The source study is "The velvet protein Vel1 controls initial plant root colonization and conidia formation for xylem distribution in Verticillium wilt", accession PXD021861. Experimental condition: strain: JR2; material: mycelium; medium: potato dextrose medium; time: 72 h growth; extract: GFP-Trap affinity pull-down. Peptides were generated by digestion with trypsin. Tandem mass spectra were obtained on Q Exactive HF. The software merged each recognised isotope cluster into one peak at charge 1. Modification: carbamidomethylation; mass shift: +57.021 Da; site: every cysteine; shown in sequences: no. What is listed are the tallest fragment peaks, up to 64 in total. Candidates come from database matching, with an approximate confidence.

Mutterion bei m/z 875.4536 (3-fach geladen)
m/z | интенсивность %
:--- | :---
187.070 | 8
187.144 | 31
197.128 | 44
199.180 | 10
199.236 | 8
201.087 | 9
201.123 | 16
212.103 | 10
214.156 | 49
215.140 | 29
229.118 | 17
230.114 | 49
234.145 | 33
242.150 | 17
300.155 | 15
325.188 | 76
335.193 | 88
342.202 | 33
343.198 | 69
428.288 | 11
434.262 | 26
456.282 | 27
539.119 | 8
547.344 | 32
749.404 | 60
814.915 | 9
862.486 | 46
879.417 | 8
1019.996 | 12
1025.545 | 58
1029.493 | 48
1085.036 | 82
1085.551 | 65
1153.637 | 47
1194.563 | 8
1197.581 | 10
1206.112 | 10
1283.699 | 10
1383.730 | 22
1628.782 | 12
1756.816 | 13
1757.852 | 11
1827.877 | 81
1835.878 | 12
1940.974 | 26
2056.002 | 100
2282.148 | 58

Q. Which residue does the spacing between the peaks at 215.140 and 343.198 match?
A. The interval measures 128.058 and matches glutamine (Q), residue mass 128.059.

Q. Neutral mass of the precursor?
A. Neutral mass = 3 × (m/z − 1.00728) = 2623.339 Da.

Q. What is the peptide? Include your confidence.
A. LTQLLDLAEDETEKYISDLVTSK
Assignment confidence: 99%

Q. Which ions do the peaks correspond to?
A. 234.15 = y2 | 335.19 = y3 | 434.26 = y4 | 547.34 = y5 | 749.40 = y7 | 862.49 = y8 | 1025.55 = y9 | 1153.64 = y10 | 1383.73 = y12 | 1827.88 = y16 | 1940.97 = y17 | 2056.00 = y18 | 1085.04 = y19 2+ | 2282.15 = y20 | 215.14 = b2 | 343.20 = b3 | 456.28 = b4 | 1020.00 = y18-NH3 2+ | 197.13 = b2-H2O | 325.19 = b3-H2O | 187.14 = a2 | 428.29 = a4 | 201.09 = internal AE | 201.12 = internal IS | 212.10 = internal TQ-H2O | 214.16 = internal QL-CO | 229.12 = internal LD | 230.11 = internal TQ | 242.15 = internal QL | 300.16 = internal DLA | 342.20 = internal LLD

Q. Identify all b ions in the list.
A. b2, b3 and b4.